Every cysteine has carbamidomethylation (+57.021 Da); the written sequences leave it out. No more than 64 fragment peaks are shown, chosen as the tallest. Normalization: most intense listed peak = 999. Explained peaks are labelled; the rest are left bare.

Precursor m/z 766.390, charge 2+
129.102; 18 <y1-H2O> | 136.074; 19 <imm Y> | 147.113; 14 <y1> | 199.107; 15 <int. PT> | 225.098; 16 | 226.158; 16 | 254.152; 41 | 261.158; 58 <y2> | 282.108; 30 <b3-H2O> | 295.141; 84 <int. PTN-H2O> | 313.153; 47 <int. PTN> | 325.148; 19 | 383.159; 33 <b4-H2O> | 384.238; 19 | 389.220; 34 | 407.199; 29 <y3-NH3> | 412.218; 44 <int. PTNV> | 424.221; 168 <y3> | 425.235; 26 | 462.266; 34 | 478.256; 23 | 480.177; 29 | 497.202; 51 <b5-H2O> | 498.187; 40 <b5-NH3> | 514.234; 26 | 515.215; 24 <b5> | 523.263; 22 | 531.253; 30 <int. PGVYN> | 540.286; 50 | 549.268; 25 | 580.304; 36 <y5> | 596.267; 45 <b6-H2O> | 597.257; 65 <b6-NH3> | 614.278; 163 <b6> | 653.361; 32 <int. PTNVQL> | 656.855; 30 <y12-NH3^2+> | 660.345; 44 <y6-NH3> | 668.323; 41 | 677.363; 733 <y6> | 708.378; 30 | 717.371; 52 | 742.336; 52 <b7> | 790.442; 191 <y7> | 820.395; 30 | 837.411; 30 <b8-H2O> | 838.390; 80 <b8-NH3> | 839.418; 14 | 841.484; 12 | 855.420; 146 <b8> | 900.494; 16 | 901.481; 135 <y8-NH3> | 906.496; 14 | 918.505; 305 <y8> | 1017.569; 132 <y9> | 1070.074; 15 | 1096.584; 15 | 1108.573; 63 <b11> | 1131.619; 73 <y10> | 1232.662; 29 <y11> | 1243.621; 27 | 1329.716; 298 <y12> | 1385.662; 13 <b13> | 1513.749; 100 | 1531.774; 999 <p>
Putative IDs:
1. DSPTNVQLPGVYNK (0.99)
Modifications: none; Chemical formula: C67H106N18O23; Calculated mass: 1530.7678 Da; Matched intensity: 85%; Cleavages seen: 11 of 13; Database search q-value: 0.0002; Neutral mass: 1530.765 Da; Peptide ends: one end was not made by the enzyme

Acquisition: Conditions of this sample: organism: Physcomitrella patens. enzyme=trypsin. Source instrument: TripleTOF 5600.